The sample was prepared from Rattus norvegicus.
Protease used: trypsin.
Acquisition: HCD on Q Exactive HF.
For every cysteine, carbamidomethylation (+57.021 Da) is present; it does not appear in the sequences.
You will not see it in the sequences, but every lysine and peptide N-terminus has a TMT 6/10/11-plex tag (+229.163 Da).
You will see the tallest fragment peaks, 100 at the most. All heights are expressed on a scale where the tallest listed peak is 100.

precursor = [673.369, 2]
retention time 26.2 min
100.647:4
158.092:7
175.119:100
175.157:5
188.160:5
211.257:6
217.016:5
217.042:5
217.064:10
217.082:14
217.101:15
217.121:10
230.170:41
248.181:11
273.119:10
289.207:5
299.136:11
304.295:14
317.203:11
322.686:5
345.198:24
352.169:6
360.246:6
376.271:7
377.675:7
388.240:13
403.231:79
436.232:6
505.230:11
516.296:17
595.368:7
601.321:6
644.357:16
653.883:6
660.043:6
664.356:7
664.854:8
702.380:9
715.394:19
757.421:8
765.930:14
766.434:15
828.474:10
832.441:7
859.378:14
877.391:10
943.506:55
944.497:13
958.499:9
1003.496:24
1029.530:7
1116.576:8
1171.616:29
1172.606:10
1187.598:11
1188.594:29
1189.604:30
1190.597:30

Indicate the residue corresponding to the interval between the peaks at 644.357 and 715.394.
The two peaks differ by 71.037; this matches alanine (A), residue mass 71.037.

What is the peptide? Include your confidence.
- SAQQALDLDR, probability 99%

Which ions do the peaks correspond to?
y1: 175.12
y3: 403.23
y6: 702.38
y8: 958.50
y9: 1029.53
b1: 317.20
b2: 388.24
b3: 516.30
b4: 644.36
b5: 715.39
b6: 828.47
b7: 943.51
b9: 1171.62
y1-17: 158.09
y2-17: 273.12
a1: 289.21
a2: 360.25
parent-18^2: 664.36
parent-17^2: 664.85
tag ion: 230.17

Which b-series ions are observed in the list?
b1, b2, b3, b4, b5, b6, b7 and b9.

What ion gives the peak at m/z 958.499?
For m/z 958.499, the assignment is y8: the last 8 residues (QQALDLDR), charge 1+.

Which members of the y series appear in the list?
y1, y3, y6, y8 and y9.